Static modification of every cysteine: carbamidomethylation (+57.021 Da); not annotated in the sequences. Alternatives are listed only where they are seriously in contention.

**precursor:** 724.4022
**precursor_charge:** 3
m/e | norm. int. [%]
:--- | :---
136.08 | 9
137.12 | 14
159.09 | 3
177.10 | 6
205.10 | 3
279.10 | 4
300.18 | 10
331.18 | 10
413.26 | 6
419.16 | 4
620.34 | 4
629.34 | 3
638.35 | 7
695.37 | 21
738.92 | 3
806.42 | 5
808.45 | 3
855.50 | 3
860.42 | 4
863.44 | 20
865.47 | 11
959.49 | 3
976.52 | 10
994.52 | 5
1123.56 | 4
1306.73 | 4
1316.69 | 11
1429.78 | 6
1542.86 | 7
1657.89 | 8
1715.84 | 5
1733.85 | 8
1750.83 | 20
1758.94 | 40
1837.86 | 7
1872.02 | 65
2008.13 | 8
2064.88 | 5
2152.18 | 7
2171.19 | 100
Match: YK[+8.0142]ITDIIGK[+8.0142]EEGIGPENLR[+10.0083] (0.99)
Mods: a heavy SILAC label on K2, a heavy SILAC label on K9 and a heavy SILAC label on R19
Formula: C77[13C]18H157N17[15N]8O31
Calculated monoisotopic mass: 2170.1844 Da
Mass error: +0.2 ppm
Matched intensity: 71%
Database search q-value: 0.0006
Protein: Acetyl-CoA carboxylase 1 (ACACA, Q13085)
Species: Homo sapiens
Neutral mass: 2170.185 Da
Fragment ions:
638.35,y5
695.37,y6
808.45,y7
865.47,y8
994.52,y9
1123.56,y10
1316.69,y12
1429.78,y13
1542.86,y14
1657.89,y15
1758.94,y16
1872.02,y17
2008.13,y18
300.18,b2
413.26,b3
629.34,b5
855.50,b7
1306.73,b11
738.92,b13²⁺
620.34,y5-H2O
2171.19,p
136.08,imm(Y)

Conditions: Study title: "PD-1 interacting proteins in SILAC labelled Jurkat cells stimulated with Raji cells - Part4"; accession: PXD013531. Organism(s): Homo sapiens. Jurkat-PD-1-OST cells mixed with SILAC heavy (Lys8/Arg10) Raji cells plus SEE, lysed in n-dodecyl-β-maltoside, Strep-Tactin affinity purification, trypsin digestion; Orbitrap Fusion Lumos HCD data-dependent acquisition. The sample was digested using trypsin. Tandem mass spectra were obtained on Orbitrap Fusion Lumos. The software merged each recognised isotope cluster into one peak at charge 1.